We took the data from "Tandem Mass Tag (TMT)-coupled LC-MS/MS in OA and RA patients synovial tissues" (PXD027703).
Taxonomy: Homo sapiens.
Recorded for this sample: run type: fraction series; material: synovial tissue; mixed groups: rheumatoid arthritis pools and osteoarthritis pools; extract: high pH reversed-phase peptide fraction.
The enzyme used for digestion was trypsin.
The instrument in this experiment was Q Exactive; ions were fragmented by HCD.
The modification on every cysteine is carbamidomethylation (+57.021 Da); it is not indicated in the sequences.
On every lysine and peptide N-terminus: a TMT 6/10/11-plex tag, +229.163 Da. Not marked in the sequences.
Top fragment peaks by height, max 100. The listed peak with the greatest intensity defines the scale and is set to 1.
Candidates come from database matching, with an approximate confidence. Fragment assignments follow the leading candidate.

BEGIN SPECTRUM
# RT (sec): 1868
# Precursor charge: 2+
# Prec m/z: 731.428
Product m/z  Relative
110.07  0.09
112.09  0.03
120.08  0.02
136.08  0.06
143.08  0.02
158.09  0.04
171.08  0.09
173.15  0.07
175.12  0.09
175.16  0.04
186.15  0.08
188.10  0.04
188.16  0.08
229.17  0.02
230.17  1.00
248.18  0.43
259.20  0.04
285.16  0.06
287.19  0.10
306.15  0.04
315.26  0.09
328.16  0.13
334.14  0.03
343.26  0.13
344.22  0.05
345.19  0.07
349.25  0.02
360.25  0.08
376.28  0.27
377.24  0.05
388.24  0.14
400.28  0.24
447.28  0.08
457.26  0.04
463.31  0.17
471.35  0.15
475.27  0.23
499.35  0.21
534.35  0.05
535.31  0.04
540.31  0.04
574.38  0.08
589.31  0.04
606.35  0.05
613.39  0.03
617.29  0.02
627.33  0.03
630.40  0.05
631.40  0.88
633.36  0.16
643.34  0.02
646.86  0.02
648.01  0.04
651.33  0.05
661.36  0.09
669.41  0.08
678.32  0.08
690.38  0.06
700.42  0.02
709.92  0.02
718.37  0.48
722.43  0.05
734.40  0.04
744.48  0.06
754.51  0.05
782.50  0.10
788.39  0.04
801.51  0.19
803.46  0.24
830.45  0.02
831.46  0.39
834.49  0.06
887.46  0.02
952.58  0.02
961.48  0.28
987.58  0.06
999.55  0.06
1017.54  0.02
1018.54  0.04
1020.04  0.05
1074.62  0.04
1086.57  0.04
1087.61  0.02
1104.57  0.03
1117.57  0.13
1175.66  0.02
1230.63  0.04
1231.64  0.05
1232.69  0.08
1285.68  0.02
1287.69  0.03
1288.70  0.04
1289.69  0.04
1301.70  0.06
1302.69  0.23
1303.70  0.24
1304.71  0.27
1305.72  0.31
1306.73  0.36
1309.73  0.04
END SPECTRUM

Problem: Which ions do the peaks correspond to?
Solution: 376.28 y1 | 463.31 y2 | 534.35 y3 | 631.40 y4 | 744.48 y5 | 801.51 y6 | 987.58 y7 | 1074.62 y8 | 1175.66 y9 | 287.19 b1 | 388.24 b2 | 475.27 b3 | 718.37 b5 | 831.46 b6 | 999.55 b8 | 613.39 y4-H2O | 457.26 b3-H2O | 643.34 b4-H2O | 259.20 a1 | 360.25 a2 | 447.28 a3 | 690.38 a5 | 803.46 a6 | 722.43 p-H2O++ | 230.17 cleaved tag

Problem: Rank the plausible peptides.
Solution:
- GTSWGLPASK (confident, 99%)

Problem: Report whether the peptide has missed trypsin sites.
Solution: No missed cleavages.

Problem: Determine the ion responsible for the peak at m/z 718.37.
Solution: The signal at m/z 718.37 corresponds to b5, namely the first 5 residues (GTSWG), charge 1+.